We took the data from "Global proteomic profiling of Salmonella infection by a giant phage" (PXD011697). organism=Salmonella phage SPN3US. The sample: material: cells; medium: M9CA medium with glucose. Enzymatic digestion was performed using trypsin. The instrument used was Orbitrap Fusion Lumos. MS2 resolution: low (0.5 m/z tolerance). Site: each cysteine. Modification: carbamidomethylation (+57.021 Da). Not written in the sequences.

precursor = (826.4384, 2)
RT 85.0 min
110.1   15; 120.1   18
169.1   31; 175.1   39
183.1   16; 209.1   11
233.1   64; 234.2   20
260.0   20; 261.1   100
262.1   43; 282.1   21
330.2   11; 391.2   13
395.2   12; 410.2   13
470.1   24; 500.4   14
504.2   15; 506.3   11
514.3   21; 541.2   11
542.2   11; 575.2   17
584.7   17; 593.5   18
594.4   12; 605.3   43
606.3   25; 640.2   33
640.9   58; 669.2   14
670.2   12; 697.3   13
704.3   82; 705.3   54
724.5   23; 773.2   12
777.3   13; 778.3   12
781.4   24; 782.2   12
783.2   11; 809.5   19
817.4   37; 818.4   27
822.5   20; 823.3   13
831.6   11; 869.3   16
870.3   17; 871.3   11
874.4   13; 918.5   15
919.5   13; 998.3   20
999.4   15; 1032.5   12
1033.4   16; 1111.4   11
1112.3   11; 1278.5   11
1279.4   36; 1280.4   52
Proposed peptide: LFIPAIQSIYSEDR
Assignment confidence: 0.99
Calculated monoisotopic mass: 1650.8617 Da
Mass error: +0.3 ppm
Share of listed intensity explained: 26%
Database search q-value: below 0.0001
Source protein: Putative tail sheath protein (SPN3US_0256, G5DEZ9)
Location: 566-579
Species: Salmonella phage
Precursor neutral mass: 1650.862 Da
Order taken from the database: L1-F2, P4-A5, I6-Q7, S8-I9, S11-D13
Ions assigned:
F immonium 120.1
y1 175.1
a2 233.1
b2 261.1
y4 506.3
a5 514.3
b5 542.2
y11 2+ 640.2
y5 669.2
precursor-H2O 2+ 817.4
y7 869.3
y11 1278.5